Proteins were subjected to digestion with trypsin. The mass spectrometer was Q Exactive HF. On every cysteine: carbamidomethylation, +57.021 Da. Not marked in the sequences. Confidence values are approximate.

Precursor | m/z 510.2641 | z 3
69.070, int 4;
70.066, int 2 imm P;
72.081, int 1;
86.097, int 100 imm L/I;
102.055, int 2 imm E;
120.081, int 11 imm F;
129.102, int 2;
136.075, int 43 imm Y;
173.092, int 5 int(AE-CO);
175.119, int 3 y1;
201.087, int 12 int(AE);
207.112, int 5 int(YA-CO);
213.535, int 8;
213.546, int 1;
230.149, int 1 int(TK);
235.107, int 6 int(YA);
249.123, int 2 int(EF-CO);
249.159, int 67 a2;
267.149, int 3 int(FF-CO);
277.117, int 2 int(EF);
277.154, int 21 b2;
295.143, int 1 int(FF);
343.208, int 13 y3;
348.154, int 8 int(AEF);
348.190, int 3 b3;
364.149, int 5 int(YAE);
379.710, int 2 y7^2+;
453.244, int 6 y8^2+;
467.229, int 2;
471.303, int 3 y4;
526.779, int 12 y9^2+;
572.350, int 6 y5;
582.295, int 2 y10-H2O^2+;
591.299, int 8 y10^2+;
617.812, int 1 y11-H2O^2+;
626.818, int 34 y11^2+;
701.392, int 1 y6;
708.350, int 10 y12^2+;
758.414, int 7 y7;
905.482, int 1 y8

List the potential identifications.
1. IYAEFFGETKPAR (firm, 99%)